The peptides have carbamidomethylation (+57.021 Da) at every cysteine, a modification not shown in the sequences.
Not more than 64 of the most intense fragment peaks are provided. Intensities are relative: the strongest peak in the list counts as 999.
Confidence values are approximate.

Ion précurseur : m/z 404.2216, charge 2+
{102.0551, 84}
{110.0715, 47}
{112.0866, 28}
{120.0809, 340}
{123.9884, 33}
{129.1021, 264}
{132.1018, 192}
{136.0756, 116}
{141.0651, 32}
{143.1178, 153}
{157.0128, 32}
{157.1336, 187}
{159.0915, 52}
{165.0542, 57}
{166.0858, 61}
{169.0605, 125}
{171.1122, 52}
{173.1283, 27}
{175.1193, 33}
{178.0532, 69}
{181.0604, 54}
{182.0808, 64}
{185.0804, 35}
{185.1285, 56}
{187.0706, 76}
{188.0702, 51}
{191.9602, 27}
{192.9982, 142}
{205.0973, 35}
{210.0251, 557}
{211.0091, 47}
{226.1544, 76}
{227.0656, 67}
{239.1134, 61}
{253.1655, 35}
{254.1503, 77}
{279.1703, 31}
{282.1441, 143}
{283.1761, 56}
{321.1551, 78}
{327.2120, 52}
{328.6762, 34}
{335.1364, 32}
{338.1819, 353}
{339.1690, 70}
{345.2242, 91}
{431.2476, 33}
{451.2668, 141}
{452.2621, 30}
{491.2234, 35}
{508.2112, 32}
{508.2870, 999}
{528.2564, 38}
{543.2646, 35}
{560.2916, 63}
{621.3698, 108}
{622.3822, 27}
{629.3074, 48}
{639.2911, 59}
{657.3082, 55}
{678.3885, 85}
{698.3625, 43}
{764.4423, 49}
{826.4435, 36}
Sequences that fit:
1. EGLGIRY (0.99)
Elemental formula: C36H58N10O11
Monoisotopic mass: 806.4287 Da
Error: -0.0 ppm
Share of listed intensity explained: 40%
Bond coverage: 6 of 6
Protein's organism: Homo sapiens
Measured neutral mass: 806.429 Da
Residues whose order the peaks leave open: none
Fragment ions:
102.0551  a1
112.0866  imm R-17
136.0756  imm Y
169.0605  b2-18
182.0808  y1
187.0706  b2
282.1441  b3-18
321.1551  y2-17
327.2120  int GIR
338.1819  y2
339.1690  b4-18
451.2668  y3
508.2870  y4
621.3698  y5
678.3885  y6

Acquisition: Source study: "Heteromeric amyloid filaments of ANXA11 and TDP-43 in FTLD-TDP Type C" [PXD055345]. The sample material stems from Homo sapiens. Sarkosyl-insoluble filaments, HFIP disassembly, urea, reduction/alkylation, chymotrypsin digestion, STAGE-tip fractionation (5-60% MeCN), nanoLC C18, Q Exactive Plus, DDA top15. The sample: material: prefrontal cortex, sarkosyl-insoluble filament extract; clinical group: FTLD-TDP type C; extract: sarkosyl-insoluble, chymotrypsin digest; fraction: 1. Digested with chymotrypsin. Spectra were acquired by HCD fragmentation; the instrument was Q Exactive Plus.